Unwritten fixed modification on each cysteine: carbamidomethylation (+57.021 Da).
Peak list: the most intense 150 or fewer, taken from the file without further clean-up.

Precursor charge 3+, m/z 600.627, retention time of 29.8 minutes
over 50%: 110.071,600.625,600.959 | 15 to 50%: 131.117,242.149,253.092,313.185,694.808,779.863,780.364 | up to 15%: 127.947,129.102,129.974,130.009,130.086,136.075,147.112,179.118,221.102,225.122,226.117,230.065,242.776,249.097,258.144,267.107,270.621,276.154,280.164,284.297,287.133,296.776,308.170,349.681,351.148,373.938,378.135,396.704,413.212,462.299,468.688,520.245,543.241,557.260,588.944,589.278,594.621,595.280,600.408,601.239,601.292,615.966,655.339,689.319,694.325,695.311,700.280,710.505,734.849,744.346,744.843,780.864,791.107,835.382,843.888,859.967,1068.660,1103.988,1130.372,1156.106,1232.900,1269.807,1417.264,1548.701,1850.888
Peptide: LQAVHDETNHLEHEK
Match confidence: 99%
Mods: none
Chemical formula: C76H118N24O27
Calculated monoisotopic mass: 1798.8598 Da
Matched intensity: 75%
Backbone bonds with an ion: 9 of 14
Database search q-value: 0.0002
Source protein: Polyprotein allergen nematode domain-containing protein (Bma-npa-1, A0A4E9FPK7)
Location: 409-423
Taxon: Brugia malayi
Order not fixed by the main ion series: H5-N9, L11-E12
Identified fragments: 600.625 = parent(3+), 600.959 = parent(3+) 13C, 110.071 = Imm-H, 779.863 = y13(2+), 242.149 = b2, 253.092 = int. HD, 694.808 = y11(2+), 313.185 = b3, 780.364 = y13(2+) 13C, 225.122 = b2-17, 249.097 = int. EH-18, 267.107 = int. EH, 601.292 = parent(3+) 13C2, 695.311 = y11(2+) 13C, 129.102 = y1-18, 258.144 = y2-18, 413.212 = y3, 835.382 = y14-17(2+), 655.339 = y5, 147.112 = y1, 130.086 = y1-17, 843.888 = y14(2+), 308.170 = int. AVH, 780.864 = y13(2+) 13C2, 594.621 = parent-18(3+), 744.346 = y12(2+), 276.154 = y2, 744.843 = y12(2+) 13C, 520.245 = y13(3+), 694.325 = b12(2+), 396.704 = y6(2+)

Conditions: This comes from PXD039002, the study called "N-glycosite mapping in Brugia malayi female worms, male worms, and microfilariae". The biological source of the sample is Brugia malayi. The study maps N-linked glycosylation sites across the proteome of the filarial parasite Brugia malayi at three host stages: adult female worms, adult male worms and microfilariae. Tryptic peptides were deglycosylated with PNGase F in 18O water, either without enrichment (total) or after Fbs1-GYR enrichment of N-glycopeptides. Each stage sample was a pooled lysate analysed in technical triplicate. Recorded for this sample: material: whole worms; time: adult female; treatment: PNGase F deglycosylation in 18O water; extract: total tryptic peptides (no enrichment). Peptides were produced with trypsin as the protease. The mass spectrometer used was Q Exactive, with HCD as the fragmentation method.